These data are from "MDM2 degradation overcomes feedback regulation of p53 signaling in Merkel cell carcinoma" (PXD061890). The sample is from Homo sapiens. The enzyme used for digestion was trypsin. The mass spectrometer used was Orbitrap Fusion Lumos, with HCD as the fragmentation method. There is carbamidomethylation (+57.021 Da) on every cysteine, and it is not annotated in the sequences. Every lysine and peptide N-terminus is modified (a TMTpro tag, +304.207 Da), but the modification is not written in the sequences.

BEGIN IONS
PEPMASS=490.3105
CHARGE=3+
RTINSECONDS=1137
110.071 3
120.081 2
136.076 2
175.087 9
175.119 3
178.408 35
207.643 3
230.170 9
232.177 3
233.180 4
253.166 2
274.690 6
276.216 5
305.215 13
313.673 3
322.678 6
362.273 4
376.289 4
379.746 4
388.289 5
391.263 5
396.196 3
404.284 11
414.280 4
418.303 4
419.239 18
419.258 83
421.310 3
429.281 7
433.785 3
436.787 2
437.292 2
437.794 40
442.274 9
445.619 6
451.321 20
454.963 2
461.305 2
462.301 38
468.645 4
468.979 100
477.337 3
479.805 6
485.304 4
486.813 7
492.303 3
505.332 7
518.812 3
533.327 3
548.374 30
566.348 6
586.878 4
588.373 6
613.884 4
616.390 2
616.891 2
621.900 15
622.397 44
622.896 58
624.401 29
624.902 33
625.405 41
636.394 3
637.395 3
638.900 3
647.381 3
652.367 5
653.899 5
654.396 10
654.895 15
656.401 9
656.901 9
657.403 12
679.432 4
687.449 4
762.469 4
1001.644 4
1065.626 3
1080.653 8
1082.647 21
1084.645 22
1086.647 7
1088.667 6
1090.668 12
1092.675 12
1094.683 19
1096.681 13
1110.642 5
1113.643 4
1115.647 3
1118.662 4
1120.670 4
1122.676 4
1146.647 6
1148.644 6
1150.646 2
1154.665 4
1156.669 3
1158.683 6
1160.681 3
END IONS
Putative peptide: VTM[Oxidation]LRPK
P(correct): 90%
Formula: C53[13C]14H119N13[15N]4O16S
Precursor mass error: +0.3 ppm
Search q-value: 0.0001
Measured neutral mass: 1467.910 Da
Peaks accounted for: 274.69 -> y2(2+); 305.22 -> cleaved tag; 376.29 -> a1; 404.28 -> b1; 451.32 -> y1; 468.98 -> prec-CH4SO(3+); 477.34 -> a2; 505.33 -> b2; 533.33 -> y6(2+); 548.37 -> y2; 588.37 -> b3-CH4SO; 652.37 -> b3; 687.45 -> y3-NH3; 1001.64 -> y6-CH4SO